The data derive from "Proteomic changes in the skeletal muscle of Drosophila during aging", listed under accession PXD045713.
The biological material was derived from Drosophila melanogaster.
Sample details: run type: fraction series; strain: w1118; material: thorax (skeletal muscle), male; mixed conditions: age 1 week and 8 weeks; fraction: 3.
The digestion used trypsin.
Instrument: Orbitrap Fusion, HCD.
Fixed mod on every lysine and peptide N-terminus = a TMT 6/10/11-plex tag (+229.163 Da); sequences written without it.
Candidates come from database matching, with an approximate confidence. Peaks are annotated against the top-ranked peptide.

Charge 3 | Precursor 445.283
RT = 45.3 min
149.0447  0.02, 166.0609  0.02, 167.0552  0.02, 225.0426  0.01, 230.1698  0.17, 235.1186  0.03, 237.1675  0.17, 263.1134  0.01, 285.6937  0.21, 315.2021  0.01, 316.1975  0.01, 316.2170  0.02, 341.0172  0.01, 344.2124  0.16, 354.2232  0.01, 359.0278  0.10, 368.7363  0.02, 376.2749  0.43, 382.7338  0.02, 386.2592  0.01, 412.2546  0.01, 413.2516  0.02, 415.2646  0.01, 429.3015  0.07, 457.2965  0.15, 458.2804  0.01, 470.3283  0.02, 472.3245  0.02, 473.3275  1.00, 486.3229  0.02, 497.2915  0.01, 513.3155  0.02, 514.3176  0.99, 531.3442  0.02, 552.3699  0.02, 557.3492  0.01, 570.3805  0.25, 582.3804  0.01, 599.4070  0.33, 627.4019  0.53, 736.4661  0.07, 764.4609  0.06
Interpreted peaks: 376.2749 [y(1) +K]; 473.3275 [y(2) +P]; 237.1675 [y(2)^2+]; 570.3805 [y(3) +P]; 285.6937 [y(3)^2+]; 354.2232 [y(4)^2+ +H]; 344.2124 [b(1) +N]; 457.2965 [b(2) +L]; 514.3176 [b(3) +G]; 627.4019 [b(4) +I]; 764.4609 [b(5) +H]; 382.7338 [b(5)^2+]; 552.3699 [y(3)-H2O]; 497.2915 [b(3)-NH3]; 316.2170 [a(1)]; 429.3015 [a(2)]; 486.3229 [a(3)]; 599.4070 [a(4)]; 736.4661 [a(5)]; 235.1186 [HP internal]; 230.1698 [cleaved tag]
Suggested sequence: NLGIHPPK [99%]
Monoisotopic mass: 1332.8284 Da; Share of listed intensity explained: 92%; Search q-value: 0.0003; From protein: Tat-binding protein-1 (Rpt5, Q9XZC3); Neutral mass: 1332.827 Da